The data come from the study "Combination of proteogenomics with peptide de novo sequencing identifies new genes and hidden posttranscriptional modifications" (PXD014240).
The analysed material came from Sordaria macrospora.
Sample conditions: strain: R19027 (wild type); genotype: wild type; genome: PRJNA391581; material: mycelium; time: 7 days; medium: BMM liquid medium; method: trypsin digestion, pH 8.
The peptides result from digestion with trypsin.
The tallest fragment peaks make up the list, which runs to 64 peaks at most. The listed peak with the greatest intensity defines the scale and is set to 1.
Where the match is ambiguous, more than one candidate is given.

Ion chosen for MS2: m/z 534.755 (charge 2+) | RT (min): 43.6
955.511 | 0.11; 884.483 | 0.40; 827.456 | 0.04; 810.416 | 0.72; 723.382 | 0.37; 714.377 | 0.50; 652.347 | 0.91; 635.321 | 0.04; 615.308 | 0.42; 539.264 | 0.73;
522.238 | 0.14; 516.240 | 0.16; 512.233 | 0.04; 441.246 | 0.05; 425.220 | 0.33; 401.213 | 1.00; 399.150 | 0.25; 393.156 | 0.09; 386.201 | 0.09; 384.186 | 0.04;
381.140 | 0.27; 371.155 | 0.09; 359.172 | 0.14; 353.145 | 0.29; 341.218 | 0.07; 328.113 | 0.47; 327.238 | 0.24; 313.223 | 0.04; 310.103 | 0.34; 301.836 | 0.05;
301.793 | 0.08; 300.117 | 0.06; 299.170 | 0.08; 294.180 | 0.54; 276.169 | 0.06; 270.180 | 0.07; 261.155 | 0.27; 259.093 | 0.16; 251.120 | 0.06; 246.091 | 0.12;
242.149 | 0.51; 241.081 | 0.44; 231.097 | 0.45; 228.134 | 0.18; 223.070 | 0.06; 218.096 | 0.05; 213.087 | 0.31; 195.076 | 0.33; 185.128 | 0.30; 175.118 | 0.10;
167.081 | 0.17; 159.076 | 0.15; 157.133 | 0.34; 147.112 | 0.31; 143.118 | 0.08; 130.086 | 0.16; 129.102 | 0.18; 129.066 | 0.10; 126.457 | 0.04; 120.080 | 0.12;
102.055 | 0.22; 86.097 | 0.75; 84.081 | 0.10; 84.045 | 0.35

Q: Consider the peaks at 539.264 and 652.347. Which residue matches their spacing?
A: The residue matching the gap of 113.083 is leucine or isoleucine (L/I), residue mass 113.084.

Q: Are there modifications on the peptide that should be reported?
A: No modifications to list.

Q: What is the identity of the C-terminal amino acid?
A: Lysine, K.

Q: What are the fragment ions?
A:
  147.112 y1+ +K
  294.180 y2+ +F
  425.220 y3+ +M
  539.264 y4+ +N
  652.347 y5+ +L
  723.382 y6+ +A
  810.416 y7+ +S
  259.093 b2+ +EE
  129.102 y1-H2O+
  130.086 y1-NH3+
  276.169 y2-H2O+
  522.238 y4-NH3+
  635.321 y5-NH3+
  241.081 b2-H2O+
  328.113 b3-H2O+
  399.150 b4-H2O+
  512.233 b5-H2O+
  102.055 a1+
  231.097 a2+
  159.076 int SA
  218.096 int NM-CO
  228.134 int LN
  246.091 int NM
  299.170 int ALN
  359.172 int LNM
  386.201 int SALN
  393.156 int NMF
  84.045 imm E-H2O
  84.081 imm K-NH3
  86.097 imm L/I
  120.080 imm F

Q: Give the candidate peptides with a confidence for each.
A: EESALNMFK 99%
Probably mixed in: LAGLVVDPER, 2+, precursor 534.81. Ions: y1+ 175.118, b2+ 185.128, b3+ 242.149, y3+ 401.213, y4+ 516.240, y5+ 615.308, y6+ 714.377, y7+ 827.456, y8+ 884.483